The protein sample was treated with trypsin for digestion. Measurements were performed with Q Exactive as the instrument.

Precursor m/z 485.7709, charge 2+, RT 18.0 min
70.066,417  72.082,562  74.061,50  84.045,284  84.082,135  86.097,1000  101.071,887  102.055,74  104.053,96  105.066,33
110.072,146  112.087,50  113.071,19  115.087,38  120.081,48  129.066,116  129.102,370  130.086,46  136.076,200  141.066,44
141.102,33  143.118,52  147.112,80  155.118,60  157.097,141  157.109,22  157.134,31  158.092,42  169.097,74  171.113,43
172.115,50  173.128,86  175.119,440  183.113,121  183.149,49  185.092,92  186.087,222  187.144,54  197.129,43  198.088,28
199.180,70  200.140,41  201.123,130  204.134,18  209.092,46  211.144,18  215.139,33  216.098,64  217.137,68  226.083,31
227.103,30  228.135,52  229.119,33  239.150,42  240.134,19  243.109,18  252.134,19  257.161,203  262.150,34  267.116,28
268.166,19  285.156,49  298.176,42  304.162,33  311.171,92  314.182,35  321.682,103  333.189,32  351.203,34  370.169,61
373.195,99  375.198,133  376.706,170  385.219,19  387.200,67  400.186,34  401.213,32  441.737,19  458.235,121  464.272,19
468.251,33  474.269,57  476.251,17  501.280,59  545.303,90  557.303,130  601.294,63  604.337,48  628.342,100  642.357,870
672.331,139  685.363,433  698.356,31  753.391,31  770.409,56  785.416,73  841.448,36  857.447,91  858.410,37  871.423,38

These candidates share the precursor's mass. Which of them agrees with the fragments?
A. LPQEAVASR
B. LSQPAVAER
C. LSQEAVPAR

LSQPAVAER, choice B. The counts of b and y ions that match are 6 for A, 10 for B and 8 for C.

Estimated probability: 99%
Assigned peaks:
mz,ion
70.066,imm. P
72.082,imm. V
84.045,imm. E-H2O
86.097,imm. L/I
101.071,imm. Q
102.055,imm. E
112.087,imm. R-NH3
141.102,internal PA-CO
143.118,internal AV-CO
157.109,y1-H2O
158.092,y1-NH3
169.097,internal PA
171.113,internal AV
173.128,a2
175.119,y1
183.113,b2-H2O
198.088,internal SQ-H2O
201.123,b2
216.098,internal SQ
268.166,internal PAV
304.162,y2
311.171,b3-H2O
321.682,y6 2+
375.198,y3
376.706,y7-H2O 2+
474.269,y4
545.303,y5
642.357,y6
753.391,y7-NH3
770.409,y7
857.447,y8